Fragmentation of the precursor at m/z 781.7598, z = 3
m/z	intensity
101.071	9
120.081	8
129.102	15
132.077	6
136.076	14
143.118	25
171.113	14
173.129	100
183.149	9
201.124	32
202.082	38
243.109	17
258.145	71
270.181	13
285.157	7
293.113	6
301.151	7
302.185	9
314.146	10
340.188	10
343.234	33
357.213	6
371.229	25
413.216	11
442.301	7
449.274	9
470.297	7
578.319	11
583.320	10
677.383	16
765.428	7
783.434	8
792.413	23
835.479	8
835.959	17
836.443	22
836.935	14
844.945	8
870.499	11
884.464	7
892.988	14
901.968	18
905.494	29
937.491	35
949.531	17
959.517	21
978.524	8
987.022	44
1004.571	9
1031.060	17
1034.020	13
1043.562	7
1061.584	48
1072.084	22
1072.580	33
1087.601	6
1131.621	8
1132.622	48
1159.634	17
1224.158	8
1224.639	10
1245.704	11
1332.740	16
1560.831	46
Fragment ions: 449.274: y4 | 578.319: y5 +E | 677.383: y6 +V | 792.413: y7 +D | 905.494: y8 +L | 1004.571: y9 +V | 1061.584: y10 +G | 1132.622: y11 +A | 1245.704: y12 +L | 1332.740: y13 +S | 1560.831: y15 +PM | 844.945: y16 2+ +Q | 901.968: y17 2+ +N | 937.491: y18 2+ +A | 987.022: y19 2+ +V | 1043.562: y20 2+ +I | 1072.084: y21 2+ +G | 201.124: b2 +SI | 258.145: b3 +G | 371.229: b4 +I | 470.297: b5 +V | 783.434: b8 +ANQ | 129.102: y1-H2O | 836.443: y16-NH3 2+ | 765.428: b8-H2O | 173.129: a2 | 343.234: a4 | 442.301: a5 | 143.118: int(IG-CO) | 171.113: int(IG) | 243.109: int(NQ) | 270.181: int(GIV) | 285.157: int(VAN) | 314.146: int(ANQ) | 413.216: int(VANQ) | 101.071: immonium Q | 1072.580: y21 2+ isotope
Top hit: SIGIVANQPMSLAGVLDVESSKK
Match confidence: firm, 99%
Could also be: -
Modified residues: none
Calculated mass: 2342.2515 Da
Error: +2.6 ppm
Intensity explained: 73%
Bonds covered: 17 of 22
Species: Cellulophaga lytica
Precursor neutral mass: 2342.258 Da
Order taken from the database: S1-I2, P9-M10, S20-K23

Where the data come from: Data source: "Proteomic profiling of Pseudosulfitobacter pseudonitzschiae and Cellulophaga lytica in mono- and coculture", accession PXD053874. Species in the dataset: Cellulophaga lytica and Pseudosulfitobacter pseudonitzschiae. Recorded for this sample: material: cells from agar colonies; medium: RMAR agar (1.2% agar). The proteins had been digested by trypsin. The mass spectrometer used was Orbitrap Exploris 480, with HCD as the fragmentation method.